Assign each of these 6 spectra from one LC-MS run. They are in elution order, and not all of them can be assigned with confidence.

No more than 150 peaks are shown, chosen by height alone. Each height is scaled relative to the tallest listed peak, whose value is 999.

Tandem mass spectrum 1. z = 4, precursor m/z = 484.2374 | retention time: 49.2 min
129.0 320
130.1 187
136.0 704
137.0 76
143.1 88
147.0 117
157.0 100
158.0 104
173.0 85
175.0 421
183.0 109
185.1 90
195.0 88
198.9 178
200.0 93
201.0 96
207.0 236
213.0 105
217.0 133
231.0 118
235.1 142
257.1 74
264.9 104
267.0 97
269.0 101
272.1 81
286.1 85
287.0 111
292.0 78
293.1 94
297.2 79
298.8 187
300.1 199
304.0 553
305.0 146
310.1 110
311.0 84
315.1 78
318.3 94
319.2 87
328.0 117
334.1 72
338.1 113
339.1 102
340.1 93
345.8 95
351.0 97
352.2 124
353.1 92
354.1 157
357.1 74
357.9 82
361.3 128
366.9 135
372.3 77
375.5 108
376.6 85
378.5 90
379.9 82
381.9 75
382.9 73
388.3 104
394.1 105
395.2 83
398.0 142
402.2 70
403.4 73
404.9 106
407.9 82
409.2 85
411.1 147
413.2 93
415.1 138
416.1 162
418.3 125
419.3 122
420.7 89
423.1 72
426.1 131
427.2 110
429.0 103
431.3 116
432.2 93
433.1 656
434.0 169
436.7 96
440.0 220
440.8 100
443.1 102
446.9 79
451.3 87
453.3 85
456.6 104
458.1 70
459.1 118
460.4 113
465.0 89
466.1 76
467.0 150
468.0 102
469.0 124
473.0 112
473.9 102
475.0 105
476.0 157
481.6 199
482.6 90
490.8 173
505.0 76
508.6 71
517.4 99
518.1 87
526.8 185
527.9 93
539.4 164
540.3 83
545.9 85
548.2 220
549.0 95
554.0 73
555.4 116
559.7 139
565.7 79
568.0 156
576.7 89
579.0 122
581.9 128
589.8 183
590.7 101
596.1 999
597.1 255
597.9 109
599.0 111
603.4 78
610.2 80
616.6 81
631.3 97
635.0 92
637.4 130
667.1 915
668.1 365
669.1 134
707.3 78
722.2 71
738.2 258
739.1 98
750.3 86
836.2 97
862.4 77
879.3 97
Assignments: no ion series assigned
Candidate: no confident match

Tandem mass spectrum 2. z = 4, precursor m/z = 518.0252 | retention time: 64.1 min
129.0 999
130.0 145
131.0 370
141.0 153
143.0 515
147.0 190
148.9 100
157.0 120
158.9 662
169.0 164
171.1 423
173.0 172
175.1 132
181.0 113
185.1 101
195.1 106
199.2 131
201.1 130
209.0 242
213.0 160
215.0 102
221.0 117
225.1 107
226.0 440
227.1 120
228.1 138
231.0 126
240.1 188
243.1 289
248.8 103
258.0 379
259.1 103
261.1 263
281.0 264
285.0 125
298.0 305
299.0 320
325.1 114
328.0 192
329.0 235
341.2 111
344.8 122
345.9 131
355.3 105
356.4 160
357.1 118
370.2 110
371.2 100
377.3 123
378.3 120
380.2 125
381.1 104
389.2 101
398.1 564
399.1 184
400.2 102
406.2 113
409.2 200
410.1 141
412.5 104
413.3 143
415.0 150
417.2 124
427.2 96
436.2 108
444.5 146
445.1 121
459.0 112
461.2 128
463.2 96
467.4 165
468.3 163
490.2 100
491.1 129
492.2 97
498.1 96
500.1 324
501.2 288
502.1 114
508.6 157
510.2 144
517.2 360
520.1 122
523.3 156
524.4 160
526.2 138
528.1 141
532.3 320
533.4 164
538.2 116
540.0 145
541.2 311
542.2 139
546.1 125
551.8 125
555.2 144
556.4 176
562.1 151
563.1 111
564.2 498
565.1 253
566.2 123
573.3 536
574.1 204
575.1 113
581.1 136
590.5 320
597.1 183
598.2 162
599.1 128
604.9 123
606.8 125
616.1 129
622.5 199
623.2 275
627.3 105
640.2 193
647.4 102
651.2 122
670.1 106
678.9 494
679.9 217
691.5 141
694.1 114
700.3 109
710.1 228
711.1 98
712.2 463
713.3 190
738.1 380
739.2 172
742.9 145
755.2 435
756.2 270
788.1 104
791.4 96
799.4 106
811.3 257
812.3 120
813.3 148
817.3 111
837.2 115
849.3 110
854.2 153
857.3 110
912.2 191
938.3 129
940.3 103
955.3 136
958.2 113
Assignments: no ion series assigned
Candidate: not identified

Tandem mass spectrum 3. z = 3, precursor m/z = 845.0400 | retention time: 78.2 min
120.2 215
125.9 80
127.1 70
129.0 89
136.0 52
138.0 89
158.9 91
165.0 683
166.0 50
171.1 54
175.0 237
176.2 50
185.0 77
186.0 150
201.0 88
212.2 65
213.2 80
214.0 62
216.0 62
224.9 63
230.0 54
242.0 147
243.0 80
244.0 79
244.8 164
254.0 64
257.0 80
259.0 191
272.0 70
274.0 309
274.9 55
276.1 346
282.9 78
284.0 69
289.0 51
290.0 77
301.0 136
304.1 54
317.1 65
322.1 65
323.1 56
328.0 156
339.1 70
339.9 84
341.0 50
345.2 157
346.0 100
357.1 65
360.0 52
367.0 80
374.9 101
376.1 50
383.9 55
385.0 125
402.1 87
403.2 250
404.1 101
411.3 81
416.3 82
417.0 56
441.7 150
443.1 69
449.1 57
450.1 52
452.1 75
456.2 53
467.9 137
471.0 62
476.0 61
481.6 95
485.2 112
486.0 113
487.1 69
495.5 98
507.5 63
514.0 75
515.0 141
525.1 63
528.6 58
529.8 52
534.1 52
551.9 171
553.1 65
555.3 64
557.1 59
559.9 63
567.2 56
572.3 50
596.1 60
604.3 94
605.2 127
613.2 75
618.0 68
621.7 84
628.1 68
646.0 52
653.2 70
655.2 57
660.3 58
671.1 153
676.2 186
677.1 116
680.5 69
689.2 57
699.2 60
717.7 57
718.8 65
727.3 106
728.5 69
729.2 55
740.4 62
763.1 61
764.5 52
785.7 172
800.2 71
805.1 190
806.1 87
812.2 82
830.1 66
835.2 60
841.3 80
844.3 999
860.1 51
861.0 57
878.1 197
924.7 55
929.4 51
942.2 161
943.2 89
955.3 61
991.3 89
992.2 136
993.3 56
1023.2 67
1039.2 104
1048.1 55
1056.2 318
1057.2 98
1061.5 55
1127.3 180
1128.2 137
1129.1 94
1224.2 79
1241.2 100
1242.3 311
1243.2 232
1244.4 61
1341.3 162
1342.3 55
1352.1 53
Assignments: 175.0 y(1), 274.0 y(2), 403.2 y(3), 605.2 y(5), 676.2 y(6), 805.1 y(7), 942.2 y(8), 1242.3 y(11), 621.7 y(11)^2, 671.1 y(12)^2, 878.1 y(16)^2, 276.1 b(2), 646.0 b(12)^2, 929.4 b(17)^2, 120.2 F immonium, 806.1 y(7) isotope, 943.2 y(8) isotope, 1243.2 y(11) isotope
Candidate: FQSADETGQDLVNAN[Deamidated]HEASDEVR - 45% or FQSADETGQDLVN[Deamidated]ANHEASDEVR - 45%
The peaks do not settle the modification site.

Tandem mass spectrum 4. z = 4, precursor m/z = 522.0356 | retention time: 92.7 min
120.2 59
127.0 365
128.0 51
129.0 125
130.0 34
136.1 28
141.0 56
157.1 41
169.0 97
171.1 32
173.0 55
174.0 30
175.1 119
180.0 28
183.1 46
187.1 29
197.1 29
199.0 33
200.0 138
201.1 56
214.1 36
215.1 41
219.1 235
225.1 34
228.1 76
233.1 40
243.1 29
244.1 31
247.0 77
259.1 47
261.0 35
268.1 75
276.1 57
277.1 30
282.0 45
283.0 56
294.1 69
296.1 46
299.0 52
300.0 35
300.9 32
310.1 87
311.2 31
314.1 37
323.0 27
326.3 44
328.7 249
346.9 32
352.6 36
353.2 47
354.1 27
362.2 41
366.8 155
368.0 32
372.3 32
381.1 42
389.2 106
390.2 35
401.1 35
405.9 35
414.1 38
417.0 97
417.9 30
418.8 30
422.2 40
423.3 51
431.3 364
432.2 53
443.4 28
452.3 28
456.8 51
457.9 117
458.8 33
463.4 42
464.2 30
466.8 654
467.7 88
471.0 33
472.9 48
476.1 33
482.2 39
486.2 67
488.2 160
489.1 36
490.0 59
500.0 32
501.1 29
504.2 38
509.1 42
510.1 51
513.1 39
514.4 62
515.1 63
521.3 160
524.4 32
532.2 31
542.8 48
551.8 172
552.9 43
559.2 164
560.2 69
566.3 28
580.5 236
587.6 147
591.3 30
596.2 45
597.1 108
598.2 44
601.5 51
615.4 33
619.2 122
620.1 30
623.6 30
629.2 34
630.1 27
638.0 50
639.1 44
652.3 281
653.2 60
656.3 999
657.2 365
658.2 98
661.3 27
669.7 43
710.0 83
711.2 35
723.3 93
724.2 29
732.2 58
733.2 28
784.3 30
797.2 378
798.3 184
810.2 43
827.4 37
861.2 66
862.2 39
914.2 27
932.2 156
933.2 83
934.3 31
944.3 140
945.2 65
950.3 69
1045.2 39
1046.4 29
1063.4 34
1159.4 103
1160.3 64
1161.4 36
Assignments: 175.1 y(1), 276.1 y(2), 389.2 y(3), 488.2 y(4), 559.2 y(5), 656.3 y(6), 328.7 y(6)^2, 827.4 y(7), 225.1 b(2), 619.2 b(6), 310.1 b(6)^2, 732.2 b(7), 366.8 b(7)^2, 861.2 b(8), 431.3 b(8)^2, 932.2 b(9), 466.8 b(9)^2, 1159.4 b(12), 580.5 b(12)^2, 551.8 b(11)^2 or y(16)^3, 390.2 y(3) isotope, 489.1 y(4) isotope, 560.2 y(5) isotope, 620.1 b(6) isotope, 657.2 y(6) isotope, 733.2 b(7) isotope, 862.2 b(8) isotope, 933.2 b(9) isotope, 1160.3 b(12) isotope
Candidate: HSHAGELEALGGVK[Carbamyl]PAVLTR - 90%

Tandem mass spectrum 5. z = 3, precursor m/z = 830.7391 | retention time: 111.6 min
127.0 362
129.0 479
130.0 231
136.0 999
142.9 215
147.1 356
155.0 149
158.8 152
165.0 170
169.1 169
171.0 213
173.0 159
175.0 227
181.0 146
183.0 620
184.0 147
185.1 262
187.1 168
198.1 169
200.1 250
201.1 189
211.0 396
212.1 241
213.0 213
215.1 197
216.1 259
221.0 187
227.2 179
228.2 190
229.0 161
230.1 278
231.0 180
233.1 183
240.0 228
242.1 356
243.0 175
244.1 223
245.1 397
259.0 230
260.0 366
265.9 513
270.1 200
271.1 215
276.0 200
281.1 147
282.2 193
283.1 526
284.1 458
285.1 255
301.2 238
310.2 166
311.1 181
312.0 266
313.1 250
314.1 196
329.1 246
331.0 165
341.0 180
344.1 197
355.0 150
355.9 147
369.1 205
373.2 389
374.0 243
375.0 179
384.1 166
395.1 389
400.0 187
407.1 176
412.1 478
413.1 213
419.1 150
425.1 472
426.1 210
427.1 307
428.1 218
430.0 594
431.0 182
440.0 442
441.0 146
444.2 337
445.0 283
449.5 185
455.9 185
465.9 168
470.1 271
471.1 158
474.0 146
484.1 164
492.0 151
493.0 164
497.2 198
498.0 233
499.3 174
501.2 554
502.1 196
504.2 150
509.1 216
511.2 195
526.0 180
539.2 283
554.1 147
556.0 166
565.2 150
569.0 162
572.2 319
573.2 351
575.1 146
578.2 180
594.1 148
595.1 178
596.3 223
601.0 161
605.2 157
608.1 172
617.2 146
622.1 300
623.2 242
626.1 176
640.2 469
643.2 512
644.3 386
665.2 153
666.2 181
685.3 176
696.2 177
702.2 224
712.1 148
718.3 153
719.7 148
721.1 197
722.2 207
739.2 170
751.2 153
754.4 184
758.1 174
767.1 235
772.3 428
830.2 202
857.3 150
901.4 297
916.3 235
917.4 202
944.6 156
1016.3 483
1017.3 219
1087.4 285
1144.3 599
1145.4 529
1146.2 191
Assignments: 147.1 y(1), 260.0 y(2), 373.2 y(3), 444.2 y(4), 501.2 y(5), 572.2 y(6), 643.2 y(7), 772.3 y(8), 901.4 y(9), 1016.3 y(10), 1087.4 y(11), 1144.3 y(12), 573.2 y(12)^2, 430.0 b(3), 640.2 b(5), 739.2 b(6), 129.0 y(1)-H2O, 412.1 b(3)-H2O, 622.1 b(5)-H2O, 722.2 b(6)-NH3, 702.2 b(12)^2 or y(14)-H2O^2, 136.0 Y immonium, 431.0 b(3) isotope, 502.1 y(5) isotope, 1017.3 y(10) isotope, 1145.4 y(12) isotope
Candidate: EK[Carbamyl]EPIVDNTNYGADEEAAGALLK - 90%

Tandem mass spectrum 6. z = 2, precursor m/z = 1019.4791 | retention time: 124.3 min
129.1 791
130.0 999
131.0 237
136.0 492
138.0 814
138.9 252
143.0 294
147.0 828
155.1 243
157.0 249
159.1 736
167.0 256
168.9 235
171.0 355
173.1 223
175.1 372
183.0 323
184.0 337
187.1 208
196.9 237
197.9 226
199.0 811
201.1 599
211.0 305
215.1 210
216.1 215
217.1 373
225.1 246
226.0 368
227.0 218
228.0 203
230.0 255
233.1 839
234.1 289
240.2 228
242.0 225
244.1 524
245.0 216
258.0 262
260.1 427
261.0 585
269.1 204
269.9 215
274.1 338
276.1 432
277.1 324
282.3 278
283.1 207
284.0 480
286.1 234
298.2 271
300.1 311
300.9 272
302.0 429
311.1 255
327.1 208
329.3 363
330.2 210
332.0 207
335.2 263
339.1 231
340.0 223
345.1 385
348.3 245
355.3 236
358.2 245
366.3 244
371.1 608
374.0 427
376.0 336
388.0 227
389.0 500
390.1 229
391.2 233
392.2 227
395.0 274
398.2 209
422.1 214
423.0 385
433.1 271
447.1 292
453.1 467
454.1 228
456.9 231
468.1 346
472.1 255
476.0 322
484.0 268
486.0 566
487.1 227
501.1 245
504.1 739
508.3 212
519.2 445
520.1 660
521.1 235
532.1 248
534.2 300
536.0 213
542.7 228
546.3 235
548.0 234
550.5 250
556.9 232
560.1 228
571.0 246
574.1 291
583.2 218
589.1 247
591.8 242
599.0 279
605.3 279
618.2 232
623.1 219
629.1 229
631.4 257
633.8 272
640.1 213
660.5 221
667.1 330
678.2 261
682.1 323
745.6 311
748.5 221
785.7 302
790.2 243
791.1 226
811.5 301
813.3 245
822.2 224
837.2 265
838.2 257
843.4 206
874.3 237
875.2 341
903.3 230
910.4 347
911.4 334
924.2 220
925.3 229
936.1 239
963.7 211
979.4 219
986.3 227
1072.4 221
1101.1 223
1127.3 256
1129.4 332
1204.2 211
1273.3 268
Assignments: 147.0 y(1), 260.1 y(2), 261.0 b(2), 242.0 y(2)-H2O, 233.1 a(2), 389.0 b(3) or y(3), 504.1 y(4) or b(4)
Candidate: LFQDM[Oxidation]LHSIDWMDEIK selected as M+1 - 30%

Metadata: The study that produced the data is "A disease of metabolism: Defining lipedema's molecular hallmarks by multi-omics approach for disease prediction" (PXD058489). The sample is from Homo sapiens. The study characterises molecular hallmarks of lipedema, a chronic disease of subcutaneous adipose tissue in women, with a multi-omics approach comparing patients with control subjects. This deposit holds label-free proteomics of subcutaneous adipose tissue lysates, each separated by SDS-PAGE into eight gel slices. Sample details: run type: fraction series; material: subcutaneous adipose tissue; fraction: gel slice 1. Protein cleavage by trypsin. The instrument in this experiment was Orbitrap Fusion Lumos. Fragment masses are of low resolution, good to about 0.5 m/z.